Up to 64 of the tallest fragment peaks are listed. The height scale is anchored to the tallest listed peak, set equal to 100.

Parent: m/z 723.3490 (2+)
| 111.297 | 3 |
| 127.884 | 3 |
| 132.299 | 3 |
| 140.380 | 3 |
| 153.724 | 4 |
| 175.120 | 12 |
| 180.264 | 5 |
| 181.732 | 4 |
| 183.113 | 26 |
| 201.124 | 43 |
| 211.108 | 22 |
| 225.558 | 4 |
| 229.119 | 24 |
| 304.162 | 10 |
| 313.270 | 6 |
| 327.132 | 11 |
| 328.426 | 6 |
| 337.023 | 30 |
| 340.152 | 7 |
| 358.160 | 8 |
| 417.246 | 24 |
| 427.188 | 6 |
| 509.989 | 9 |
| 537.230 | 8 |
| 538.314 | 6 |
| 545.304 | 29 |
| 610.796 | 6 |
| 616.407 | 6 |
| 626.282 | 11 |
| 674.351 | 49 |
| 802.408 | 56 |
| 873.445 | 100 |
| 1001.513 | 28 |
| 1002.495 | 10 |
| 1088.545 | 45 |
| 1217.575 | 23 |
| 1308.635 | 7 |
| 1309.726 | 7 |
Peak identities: [(175.120, "y1 +R"), (304.162, "y2 +E"), (417.246, "y3 +L"), (545.304, "y4 +Q"), (674.351, "y5 +Q[Deamidated]"), (802.408, "y6 +Q"), (873.445, "y7 +A"), (1001.513, "y8 +Q"), (1088.545, "y9 +S"), (1217.575, "y10 +E"), (229.119, "b2 +EV"), (358.160, "b3 +E"), (211.108, "b2-H2O"), (340.152, "b3-H2O"), (427.188, "b4-H2O"), (626.282, "b6-H2O"), (201.124, "a2")]
Potential peptides:
1. EVESQAQQ[Deamidated]QLER 0.95
Mods: deamidation on Q8; Elemental formula: C58H96N18O25; Calculated monoisotopic mass: 1444.6794 Da; Bond coverage: 10 of 11; Protein's organism: Homo sapiens; Measured neutral mass: 1444.683 Da

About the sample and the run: The sample derives from Homo sapiens. Peptides were generated by digestion with trypsin. Precursor fragmentation: HCD.